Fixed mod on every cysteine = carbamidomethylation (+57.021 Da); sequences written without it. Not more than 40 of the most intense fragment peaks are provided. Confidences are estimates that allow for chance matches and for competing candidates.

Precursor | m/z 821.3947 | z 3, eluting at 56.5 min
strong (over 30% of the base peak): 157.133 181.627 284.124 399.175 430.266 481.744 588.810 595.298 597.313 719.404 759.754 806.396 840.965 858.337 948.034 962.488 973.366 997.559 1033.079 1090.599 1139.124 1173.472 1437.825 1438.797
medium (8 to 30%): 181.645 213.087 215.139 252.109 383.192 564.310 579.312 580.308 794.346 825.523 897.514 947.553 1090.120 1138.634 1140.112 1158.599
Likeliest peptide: NHFPVPNVGITLSLDPNGHM[+15.9949]ATD
Posterior probability: 90%
Next best: none found
PTMs: oxidation on M20
Molecular formula: C107H164N30O35S
Monoisotopic mass: 2461.1696 Da
Precursor error: -3.0 ppm
From protein: Vacuolar aminopeptidase 1 (APE1, P14904)
Residues: 401-423
Protein's organism: Saccharomyces cerevisiae
Specificity: one end was not made by the enzyme
Residues the ladder does not order: N1-H2, P4-V5, P6-N7, V8-G9, I10-T11, S13-L14, P16-D23
Ion assignments: 595.298 -> b(5); 858.337 -> y(8); 806.396 -> b(7); 1173.472 -> y(11); 962.488 -> b(9); 973.366 -> y(9); 481.744 -> b(9)++; 399.175 -> b(3); 588.810 -> b(11)++; 794.346 -> y(8)-CH4SO; 1158.599 -> b(11)-H2O; 252.109 -> b(2); 564.310 -> int(PVPNVG)

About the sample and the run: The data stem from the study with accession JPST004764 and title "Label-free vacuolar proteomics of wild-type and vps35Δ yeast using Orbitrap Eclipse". In terms of species, the sample is from Saccharomyces cerevisiae. The sample: strain: BY4741; material: isolated vacuoles; genotype: wild type; time: stationary phase. Digestion: trypsin. Instrument: Orbitrap Eclipse; fragmentation: HCD.